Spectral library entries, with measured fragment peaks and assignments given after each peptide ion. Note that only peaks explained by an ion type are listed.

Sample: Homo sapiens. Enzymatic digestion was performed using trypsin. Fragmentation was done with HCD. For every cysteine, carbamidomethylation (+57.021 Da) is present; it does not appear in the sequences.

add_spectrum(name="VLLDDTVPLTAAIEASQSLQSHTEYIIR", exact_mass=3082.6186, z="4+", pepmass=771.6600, peak_list=[(185.165, 0.61, "a2"), (213.160, 0.52, "b2"), (564.352, 0.16, "y4"), (630.345, 0.14, "y10(2+)"), (665.346, 0.19, "y11-17(2+)"), (673.858, 0.46, "y11(2+)"), (729.373, 0.42, "y12-17(2+)"), (756.414, 0.78, "b7"), (781.404, 0.75, "y13(2+)"), (781.907, 0.91, "y13(2+) 13C"), (794.434, 0.37, "y6"), (816.917, 0.85, "y14(2+)"), (817.419, 1.00, "y14(2+) 13C"), (872.443, 0.20, "y15-18(2+)"), (881.445, 0.89, "y15(2+)"), (937.988, 0.54, "y16(2+)"), (973.504, 0.19, "y17(2+)"), (1018.535, 0.26, "y8"), (1059.550, 0.22, "y19(2+)"), (1146.593, 0.17, "y9"), (1164.619, 0.24, "y21(2+)"), (1346.721, 0.19, "y11")])
Posterior probability: 99%

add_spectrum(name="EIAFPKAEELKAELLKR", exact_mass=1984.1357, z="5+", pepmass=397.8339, peak_list=[(120.081, 1.00, "immonium F"), (173.092, 0.07, "int. AE-28"), (175.119, 0.25, "y1"), (191.118, 0.73, "int. AF-28"), (201.087, 0.13, "int. AE"), (215.139, 0.07, "a2"), (219.113, 0.11, "int. AF"), (225.123, 0.06, "b2-18"), (226.155, 0.18, "int. PK"), (242.186, 0.05, "int. LK"), (265.195, 0.07, "y4(2+)"), (303.214, 0.14, "y2"), (324.218, 0.08, "y8(3+)"), (330.130, 0.09, "int. AEE"), (365.234, 0.12, "y6(2+)"), (416.298, 0.16, "y3"), (429.283, 0.08, "y7(2+)"), (485.824, 0.10, "y8(2+)"), (508.976, 0.23, "y13(3+)"), (529.383, 0.20, "y4"), (541.341, 0.05, "y9-18(2+)"), (555.275, 0.11, "int. PKAEE"), (614.868, 0.05, "y10(2+)"), (650.386, 0.35, "y11(2+)"), (658.425, 0.19, "y5"), (668.362, 0.10, "int. PKAEEL"), (714.432, 0.12, "y12(2+)"), (729.462, 0.44, "y6"), (857.556, 0.09, "y7")])
Posterior probability: 99%

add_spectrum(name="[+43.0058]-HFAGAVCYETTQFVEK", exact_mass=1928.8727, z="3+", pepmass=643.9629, peak_list=[(101.072, 0.16, "immonium Q"), (102.056, 0.13, "immonium E"), (110.072, 0.29, "immonium H"), (120.081, 0.61, "immonium F"), (129.103, 0.35, "y1-18"), (130.087, 0.15, "y1-17"), (133.043, 0.43, "immonium C(cam)"), (136.076, 1.00, "immonium Y"), (147.113, 0.24, "y1"), (181.072, 0.14, "b1"), (258.146, 0.14, "y2-18"), (276.156, 0.13, "y2"), (293.114, 0.12, "int. YE"), (328.141, 0.17, "b2"), (399.179, 0.13, "b3"), (456.200, 0.24, "b4"), (522.293, 0.21, "y4"), (527.237, 0.66, "b5"), (626.306, 0.30, "b6"), (751.401, 0.16, "y6"), (786.335, 0.18, "b7"), (852.447, 0.38, "y7"), (963.478, 0.11, "y8-18"), (981.492, 0.22, "y8"), (1144.554, 0.16, "y9")])
Posterior probability: 99%